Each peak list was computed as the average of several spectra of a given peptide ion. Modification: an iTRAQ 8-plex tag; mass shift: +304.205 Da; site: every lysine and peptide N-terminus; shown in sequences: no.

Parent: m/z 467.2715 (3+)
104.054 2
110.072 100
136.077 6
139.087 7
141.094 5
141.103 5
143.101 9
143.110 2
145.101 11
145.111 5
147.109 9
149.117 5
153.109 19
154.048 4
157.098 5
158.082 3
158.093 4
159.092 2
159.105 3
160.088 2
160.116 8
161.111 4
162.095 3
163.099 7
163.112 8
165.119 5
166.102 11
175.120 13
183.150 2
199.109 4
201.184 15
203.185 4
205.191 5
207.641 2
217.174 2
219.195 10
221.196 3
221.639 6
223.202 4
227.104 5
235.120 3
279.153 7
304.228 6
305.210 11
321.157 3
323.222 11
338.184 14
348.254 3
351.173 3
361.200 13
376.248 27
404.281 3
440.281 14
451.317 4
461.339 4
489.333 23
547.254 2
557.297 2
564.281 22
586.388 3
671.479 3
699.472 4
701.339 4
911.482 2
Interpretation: ALPLHPEYR
Estimated confidence: 99%
Other candidates: n/a
Formula: C58[13C]7H102N17[15N]O16
Calculated monoisotopic mass: 1398.7926 Da
Share of listed intensity explained: 50%
Cleavages seen: 7 of 8
Residues the ladder does not order: P6-E7
Explained peaks: {"110.072": "immonium H", "376.248": "b1+", "489.333": "b2+", "564.281": "y4+", "338.184": "y2+", "175.120": "y1+", "305.210": "whole tag", "136.077": "immonium Y", "227.104": "int. PE", "699.472": "b4+", "701.339": "y5+", "158.093": "y1-NH3+", "461.339": "a2+", "199.109": "int. PE-CO", "321.157": "y2-NH3+", "586.388": "b3+", "351.173": "y5++", "671.479": "a4+", "235.120": "int. HP", "348.254": "a1+", "547.254": "y4-NH3+", "911.482": "y7+"}

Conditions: The sample was obtained from Escherichia coli. Fragmentation | HCD.